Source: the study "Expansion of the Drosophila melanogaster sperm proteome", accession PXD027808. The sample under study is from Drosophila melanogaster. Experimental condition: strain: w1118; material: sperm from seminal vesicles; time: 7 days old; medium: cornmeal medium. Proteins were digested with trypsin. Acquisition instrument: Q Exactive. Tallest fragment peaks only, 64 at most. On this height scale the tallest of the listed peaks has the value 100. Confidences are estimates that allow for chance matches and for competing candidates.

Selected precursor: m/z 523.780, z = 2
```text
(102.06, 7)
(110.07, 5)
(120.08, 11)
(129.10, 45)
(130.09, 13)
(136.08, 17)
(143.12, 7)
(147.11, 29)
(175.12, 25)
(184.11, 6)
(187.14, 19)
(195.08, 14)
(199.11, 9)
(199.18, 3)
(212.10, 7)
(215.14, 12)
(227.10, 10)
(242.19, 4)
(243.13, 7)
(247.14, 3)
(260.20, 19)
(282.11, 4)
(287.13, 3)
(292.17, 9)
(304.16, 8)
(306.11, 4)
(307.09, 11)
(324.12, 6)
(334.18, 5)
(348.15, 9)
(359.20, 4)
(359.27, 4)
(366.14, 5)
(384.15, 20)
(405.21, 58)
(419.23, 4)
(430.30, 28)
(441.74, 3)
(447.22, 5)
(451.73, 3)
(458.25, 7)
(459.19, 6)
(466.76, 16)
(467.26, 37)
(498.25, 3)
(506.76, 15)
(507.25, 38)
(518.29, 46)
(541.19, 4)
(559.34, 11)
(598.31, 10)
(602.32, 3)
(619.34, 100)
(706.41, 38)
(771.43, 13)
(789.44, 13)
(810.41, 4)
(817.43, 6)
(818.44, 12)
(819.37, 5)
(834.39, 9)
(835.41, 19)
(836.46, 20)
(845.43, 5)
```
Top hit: NPEFEAVIK
Assignment confidence: confident, 99%
Could also be: none
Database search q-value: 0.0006; Source protein: Male fertility factor kl5 (kl-5, Q5LJN5); Residues: 2179-2187; Organism: Drosophila melanogaster; Order taken from the database: none
Fragment ions: 102.06 immonium E, 120.08 immonium F, 129.10 y1-H2O, 130.09 y1-NH3, 147.11 y1, 184.11 a2, 195.08 b2-NH3, 212.10 b2, 242.19 y2-H2O, 260.20 y2, 324.12 b3-NH3, 348.15 internal FEA, 359.27 y3, 430.30 y4, 447.22 internal FEAV, 466.76 y8++, 559.34 y5, 706.41 y6